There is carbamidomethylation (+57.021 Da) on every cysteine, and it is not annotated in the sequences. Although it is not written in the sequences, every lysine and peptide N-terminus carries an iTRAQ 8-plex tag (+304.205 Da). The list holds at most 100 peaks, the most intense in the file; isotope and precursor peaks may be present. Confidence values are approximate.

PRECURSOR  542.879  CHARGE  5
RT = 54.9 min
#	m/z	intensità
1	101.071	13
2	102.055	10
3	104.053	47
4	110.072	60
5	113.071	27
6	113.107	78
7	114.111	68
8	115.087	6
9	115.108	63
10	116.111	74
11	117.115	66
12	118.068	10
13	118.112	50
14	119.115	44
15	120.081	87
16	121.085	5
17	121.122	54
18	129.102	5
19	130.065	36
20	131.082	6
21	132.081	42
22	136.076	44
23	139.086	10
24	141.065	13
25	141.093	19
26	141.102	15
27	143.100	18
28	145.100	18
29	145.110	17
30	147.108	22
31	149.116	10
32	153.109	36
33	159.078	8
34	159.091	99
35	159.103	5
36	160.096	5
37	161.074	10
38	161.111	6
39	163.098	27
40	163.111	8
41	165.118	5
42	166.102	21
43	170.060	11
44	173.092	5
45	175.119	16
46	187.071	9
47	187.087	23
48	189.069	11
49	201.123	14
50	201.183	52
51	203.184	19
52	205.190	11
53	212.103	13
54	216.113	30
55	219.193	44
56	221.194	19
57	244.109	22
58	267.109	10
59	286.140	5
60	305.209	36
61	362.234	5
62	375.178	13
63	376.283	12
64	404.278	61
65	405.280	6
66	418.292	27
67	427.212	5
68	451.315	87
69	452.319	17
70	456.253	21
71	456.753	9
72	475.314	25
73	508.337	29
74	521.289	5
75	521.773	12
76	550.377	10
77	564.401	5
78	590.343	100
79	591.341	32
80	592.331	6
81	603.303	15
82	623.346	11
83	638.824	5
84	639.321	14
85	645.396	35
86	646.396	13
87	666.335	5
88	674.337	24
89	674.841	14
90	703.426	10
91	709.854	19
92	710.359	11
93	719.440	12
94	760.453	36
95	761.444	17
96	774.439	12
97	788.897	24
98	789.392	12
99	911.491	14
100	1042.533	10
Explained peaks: 102.06 -> imm. E, 104.05 -> imm. M, 110.07 -> imm. H, 113.11 -> tag reporter, 114.11 -> tag reporter, 115.11 -> tag reporter, 116.11 -> tag reporter, 117.12 -> tag reporter, 118.11 -> tag reporter, 119.12 -> tag reporter, 121.12 -> tag reporter, 136.08 -> imm. Y, 159.09 -> imm. W, 160.10 -> imm. W M+1, 161.07 -> int(GM-CO), 173.09 -> int(TA), 187.07 -> int(AD), 189.07 -> int(GM), 216.11 -> int(GW-CO), 244.11 -> int(GW), 267.11 -> int(HE), 286.14 -> int(DLG), 305.21 -> cleaved tag, 376.28 -> a1, 404.28 -> b1, 405.28 -> b1 M+1, 451.32 -> y1, 452.32 -> y1 M+1, 456.25 -> y5++, 456.75 -> y5++ M+1, 475.31 -> b2, 508.34 -> y2, 521.77 -> y6++, 590.34 -> b3, 591.34 -> b3 M+1, 603.30 -> y7++, 638.82 -> y8++, 645.40 -> y3, 646.40 -> y3 M+1, 674.34 -> y9++, 674.84 -> y9++ M+1, 703.43 -> b4, 709.85 -> y10++, 710.36 -> y10++ M+1, 760.45 -> b5, 774.44 -> y4, 788.90 -> y12++, 789.39 -> y12++ M+1, 911.49 -> y5, 1042.53 -> y6
Sequence: VADLGMGWGTAAAYMHEHGK
Probability correct: 0.99
Next best: n/a
Formula: C106[13C]14H184N32[15N]2O33S2 | Calculated mass: 2709.3617 Da | Intensity explained: 65% | Backbone bonds with an ion: 16 of 19 | Source protein: Cyclopropane-fatty-acyl-phospholipid synthase (PCOR1329_LOCUS31655, A0ABN9SQZ3) | Measured neutral mass: 2709.359 Da | Order taken from the database: M6-W8, G9-T10

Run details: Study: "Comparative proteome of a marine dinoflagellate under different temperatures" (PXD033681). The sample analysed here came from Prorocentrum donghaiense. Digestion protease: trypsin. Precursors were fragmented using HCD; instrument: Q Exactive.